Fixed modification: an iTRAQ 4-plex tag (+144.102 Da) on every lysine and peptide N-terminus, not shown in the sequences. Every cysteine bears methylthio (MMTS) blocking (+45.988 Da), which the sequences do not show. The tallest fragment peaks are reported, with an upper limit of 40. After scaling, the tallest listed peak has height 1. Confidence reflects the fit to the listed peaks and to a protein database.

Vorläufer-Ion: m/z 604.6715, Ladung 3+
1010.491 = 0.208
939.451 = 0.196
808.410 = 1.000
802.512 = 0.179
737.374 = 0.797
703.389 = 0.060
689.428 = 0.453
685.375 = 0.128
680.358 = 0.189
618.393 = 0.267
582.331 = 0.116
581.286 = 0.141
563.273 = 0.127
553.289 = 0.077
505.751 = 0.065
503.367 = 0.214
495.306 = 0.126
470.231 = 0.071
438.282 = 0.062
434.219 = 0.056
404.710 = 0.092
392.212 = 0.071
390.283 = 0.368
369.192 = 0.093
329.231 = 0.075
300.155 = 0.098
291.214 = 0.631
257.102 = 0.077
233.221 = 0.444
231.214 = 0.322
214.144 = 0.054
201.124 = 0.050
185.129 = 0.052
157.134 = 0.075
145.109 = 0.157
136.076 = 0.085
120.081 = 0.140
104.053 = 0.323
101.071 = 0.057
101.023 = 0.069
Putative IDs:
1) MASFVGAMAIADLVK | 99%
PTMs: only the fixed ones; Formula: C76[13C]6H138N18[15N]2O21S2; Share of listed intensity explained: 73%; Residues whose order the peaks leave open: M1-S3
Peak annotations: 104.053 = imm M, 120.081 = imm F, 145.109 = tag ion, 157.134 = internal AI-CO, 185.129 = internal AI, 291.214 = y1, 300.155 = internal IAD, 390.283 = y2, 434.219 = b3, 503.367 = y3, 553.289 = a4, 563.273 = b4-H2O, 581.286 = b4, 618.393 = y4, 680.358 = b5, 689.428 = y5, 737.374 = b6, 802.512 = y6, 808.410 = b7, 939.451 = b8, 1010.491 = b9

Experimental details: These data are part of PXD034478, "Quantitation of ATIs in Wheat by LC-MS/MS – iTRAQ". Species in the dataset: Triticum aestivum and Triticum turgidum subsp. durum. Digestion of the proteins employed trypsin. Measured on Q Exactive HF.